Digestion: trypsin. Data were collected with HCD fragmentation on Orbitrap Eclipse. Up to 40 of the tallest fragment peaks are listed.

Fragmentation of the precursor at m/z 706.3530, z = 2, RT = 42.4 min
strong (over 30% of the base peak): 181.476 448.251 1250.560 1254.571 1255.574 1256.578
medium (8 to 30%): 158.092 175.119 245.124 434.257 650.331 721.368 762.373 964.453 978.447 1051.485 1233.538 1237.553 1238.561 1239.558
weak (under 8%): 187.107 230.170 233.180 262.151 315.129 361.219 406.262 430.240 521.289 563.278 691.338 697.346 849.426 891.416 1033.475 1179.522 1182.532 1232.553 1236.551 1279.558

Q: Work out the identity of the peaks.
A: 175.119 (y1+ +R) | 262.151 (y2+ +S) | 361.219 (y3+ +V) | 448.251 (y4+ +S) | 563.278 (y5+ +D) | 691.338 (y6+ +Q) | 762.373 (y7+ +A) | 891.416 (y8+ +E) | 978.447 (y9+ +S) | 434.257 (b1+ +[+304.2071]-E) | 521.289 (b2+ +S) | 650.331 (b3+ +E) | 721.368 (b4+ +A) | 849.426 (b5+ +Q) | 964.453 (b6+ +D) | 1051.485 (b7+ +S) | 158.092 (y1-NH3+) | 245.124 (y2-NH3+) | 430.240 (y4-H2O+) | 1033.475 (b7-H2O+) | 406.262 (a1+) | 697.346 (p-H2O++) | 187.107 (internal SV) | 315.129 (internal AQD)

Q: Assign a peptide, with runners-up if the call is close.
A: [+304.2071]-ESEAQDSVSR
Probability: 99%

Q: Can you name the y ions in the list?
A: y1, y2, y3, y4, y5, y6, y7, y8 and y9.

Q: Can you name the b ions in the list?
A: b1, b2, b3, b4, b5, b6 and b7.

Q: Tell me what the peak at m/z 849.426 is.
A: The peak at m/z 849.426 comes from b5+, that is, the first 5 residues (ESEAQ), charge 1+.